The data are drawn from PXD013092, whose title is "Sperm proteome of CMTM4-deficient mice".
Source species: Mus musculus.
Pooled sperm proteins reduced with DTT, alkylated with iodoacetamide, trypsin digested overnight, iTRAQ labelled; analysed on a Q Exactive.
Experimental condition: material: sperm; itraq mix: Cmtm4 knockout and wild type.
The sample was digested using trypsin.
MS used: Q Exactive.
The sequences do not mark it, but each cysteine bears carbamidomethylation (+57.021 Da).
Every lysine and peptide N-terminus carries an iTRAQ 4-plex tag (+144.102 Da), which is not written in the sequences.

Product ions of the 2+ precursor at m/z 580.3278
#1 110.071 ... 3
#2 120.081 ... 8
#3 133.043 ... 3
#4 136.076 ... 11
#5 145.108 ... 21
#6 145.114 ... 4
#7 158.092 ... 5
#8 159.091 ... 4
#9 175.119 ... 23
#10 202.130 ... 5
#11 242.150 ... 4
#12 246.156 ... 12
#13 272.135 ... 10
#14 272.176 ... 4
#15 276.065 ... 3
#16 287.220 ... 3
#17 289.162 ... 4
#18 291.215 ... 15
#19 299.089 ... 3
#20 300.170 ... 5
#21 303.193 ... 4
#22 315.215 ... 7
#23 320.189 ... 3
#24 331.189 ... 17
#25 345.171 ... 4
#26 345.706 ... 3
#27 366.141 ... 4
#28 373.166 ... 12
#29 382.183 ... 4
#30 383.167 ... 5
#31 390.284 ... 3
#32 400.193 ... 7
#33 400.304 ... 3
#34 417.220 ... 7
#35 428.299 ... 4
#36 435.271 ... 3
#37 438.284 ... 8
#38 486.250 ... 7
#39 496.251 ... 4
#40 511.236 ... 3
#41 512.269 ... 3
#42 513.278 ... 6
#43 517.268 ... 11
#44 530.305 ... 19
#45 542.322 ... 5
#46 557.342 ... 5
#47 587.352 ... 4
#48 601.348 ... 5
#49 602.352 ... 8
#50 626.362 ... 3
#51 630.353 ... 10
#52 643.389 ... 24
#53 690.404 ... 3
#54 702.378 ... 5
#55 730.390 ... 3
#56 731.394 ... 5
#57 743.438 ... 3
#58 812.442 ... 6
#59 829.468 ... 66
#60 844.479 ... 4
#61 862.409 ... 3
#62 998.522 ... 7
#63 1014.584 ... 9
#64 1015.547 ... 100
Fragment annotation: 175.12 is y1+, 289.16 is y2+, 417.22 is y3+, 530.31 is y4+, 643.39 is y5+, 829.47 is y6+, 331.19 is b1+, 517.27 is b2+, 630.35 is b3+, 743.44 is b4+, 158.09 is y1-NH3+, 272.14 is y2-NH3+, 400.19 is y3-NH3+, 513.28 is y4-NH3+, 626.36 is y5-NH3+, 812.44 is y6-NH3+, 303.19 is a1+, 602.35 is a3+, 242.15 is int LQ, 272.18 is int WI-CO, 300.17 is int WI, 159.09 is immonium W, 145.11 is intact tag
Likeliest peptide: WWILQNR
Probability correct: 0.99
Share of listed intensity explained: 47%; Protein match: Mitochondrial import inner membrane translocase subunit Tim29 (Timm29, Q8BGX2); Taxon: Mus musculus; Observed mass: 1158.641 Da; Residues whose order the peaks leave open: none